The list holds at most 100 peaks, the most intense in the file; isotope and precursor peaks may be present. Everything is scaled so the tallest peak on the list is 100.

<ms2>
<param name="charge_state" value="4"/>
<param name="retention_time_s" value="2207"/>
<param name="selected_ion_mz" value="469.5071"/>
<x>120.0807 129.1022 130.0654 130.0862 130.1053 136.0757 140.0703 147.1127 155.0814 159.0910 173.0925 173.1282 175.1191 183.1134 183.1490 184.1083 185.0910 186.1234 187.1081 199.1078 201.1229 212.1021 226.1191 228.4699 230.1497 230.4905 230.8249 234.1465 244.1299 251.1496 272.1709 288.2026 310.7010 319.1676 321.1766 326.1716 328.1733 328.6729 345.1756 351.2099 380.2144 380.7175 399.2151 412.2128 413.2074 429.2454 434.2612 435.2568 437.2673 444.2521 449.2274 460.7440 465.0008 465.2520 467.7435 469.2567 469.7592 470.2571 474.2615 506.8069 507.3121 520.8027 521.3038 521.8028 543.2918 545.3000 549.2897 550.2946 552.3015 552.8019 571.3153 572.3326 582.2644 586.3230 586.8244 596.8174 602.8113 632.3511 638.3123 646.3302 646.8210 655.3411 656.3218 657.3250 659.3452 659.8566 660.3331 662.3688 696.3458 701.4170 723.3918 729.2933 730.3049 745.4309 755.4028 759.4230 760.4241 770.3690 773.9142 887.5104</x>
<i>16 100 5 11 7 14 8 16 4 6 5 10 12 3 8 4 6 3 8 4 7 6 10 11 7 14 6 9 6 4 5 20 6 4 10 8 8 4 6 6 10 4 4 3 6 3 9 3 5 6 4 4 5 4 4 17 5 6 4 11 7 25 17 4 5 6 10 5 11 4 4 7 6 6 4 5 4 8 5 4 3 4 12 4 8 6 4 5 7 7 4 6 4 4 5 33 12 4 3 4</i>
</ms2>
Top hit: QTVTKDVTDKPLDLSSK 0.99
Error: -0.2 ppm; Explained intensity: 44%; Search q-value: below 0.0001; Protein: BCL-6 corepressor (BCOR, Q6W2J9); Residues: 430-446; Neutral mass: 1873.999 Da
Fragment matches: 147.1127 = y1 | 234.1465 = y2 | 321.1766 = y3 | 434.2612 = y4 | 549.2897 = y5 | 662.3688 = y6 | 759.4230 = y7 | 380.2144 = y7++ | 887.5104 = y8 | 552.3015 = y10++ | 659.3452 = y12++ | 723.3918 = y13++ | 773.9142 = y14++ | 129.1022 = y1-H2O | 130.0862 = y1-NH3 | 435.2568 = y8-H2O++ | 543.2918 = y10-H2O++ | 212.1021 = b2-H2O | 412.2128 = b4-H2O | 413.2074 = b4-NH3 | 655.3411 = b6-H2O | 656.3218 = b6-NH3 | 328.1733 = b6-H2O++ | 755.4028 = b7-NH3 | 465.0008 = p-H2O++++ | 465.2520 = p-NH3++++ | 326.1716 = int(PLD) | 345.1756 = int(TKD) | 130.1053 = y1-H2O M+1 | 328.6729 = b6-H2O++ M+1 | 380.7175 = y7++ M+1 | 550.2946 = y5 M+1 | 552.8019 = y10++ M+1 | 657.3250 = b6-NH3 M+1 | 760.4241 = y7 M+1

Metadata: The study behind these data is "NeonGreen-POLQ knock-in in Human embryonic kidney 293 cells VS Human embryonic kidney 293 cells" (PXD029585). The sample originates from Homo sapiens. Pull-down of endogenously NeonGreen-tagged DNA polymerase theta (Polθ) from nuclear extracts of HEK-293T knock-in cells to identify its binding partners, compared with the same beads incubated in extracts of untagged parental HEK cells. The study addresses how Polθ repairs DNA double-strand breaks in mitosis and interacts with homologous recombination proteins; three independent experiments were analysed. Nuclear extracts (5 mg) immunoprecipitated with mNeonGreen-Trap magnetic agarose beads, on-bead trypsin/LysC digestion, C18 StageTip desalting; label-free nanoLC-MS/MS on Orbitrap Exploris 480. Sample conditions: strain: HEK-293T; material: nuclear extract; extract: mNeonGreen-Trap immunoprecipitation. Proteolytic enzyme: trypsin. Fragmentation: HCD; instrument: Orbitrap Exploris 480.